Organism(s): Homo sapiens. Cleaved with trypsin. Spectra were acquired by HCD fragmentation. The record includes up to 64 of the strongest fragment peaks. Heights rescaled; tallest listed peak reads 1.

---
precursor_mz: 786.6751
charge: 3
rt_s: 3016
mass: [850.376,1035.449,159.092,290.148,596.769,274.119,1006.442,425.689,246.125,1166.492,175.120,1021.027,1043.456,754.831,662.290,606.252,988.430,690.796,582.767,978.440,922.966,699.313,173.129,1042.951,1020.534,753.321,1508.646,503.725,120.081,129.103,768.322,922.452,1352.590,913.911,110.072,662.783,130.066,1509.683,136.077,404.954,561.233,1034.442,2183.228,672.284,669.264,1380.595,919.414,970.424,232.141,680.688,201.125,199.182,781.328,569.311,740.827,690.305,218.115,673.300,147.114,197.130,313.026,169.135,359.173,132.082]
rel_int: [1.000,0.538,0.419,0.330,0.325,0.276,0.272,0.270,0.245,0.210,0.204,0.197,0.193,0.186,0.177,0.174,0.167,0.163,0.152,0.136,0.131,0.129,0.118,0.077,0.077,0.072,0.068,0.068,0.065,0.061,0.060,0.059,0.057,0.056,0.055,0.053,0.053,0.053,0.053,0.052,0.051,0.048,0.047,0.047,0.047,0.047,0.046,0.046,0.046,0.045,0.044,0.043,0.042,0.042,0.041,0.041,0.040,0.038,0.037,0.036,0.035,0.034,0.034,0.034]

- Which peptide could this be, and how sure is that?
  {"SWEEHVTHWMGQPFNSDDR": 0.99}

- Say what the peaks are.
  175.12 y1; 290.15 y2; 606.25 y5; 753.32 y6; 850.38 y7; 425.69 y7++; 978.44 y8; 1035.45 y9; 1166.49 y10; 1352.59 y11; 913.91 y15++; 1042.95 y17++; 274.12 b2; 669.26 b5; 768.32 b6; 1006.44 b8; 503.73 b8++; 596.77 b9++; 662.29 b10++; 1380.60 b11; 690.80 b11++; 1508.65 b12; 754.83 b12++; 1034.44 y17-NH3++; 988.43 b8-H2O; 246.13 a2; 173.13 int VT-CO; 201.13 int VT; 359.17 int PFN; 561.23 int PFNSD; 110.07 imm H; 120.08 imm F; 159.09 imm W

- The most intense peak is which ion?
  m/z 850.376 = y7; the last 7 residues (PFNSDDR), charge 1+.

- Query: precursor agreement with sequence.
  Taking 786.6713 as the calculated m/z, the error equals +4.9 ppm.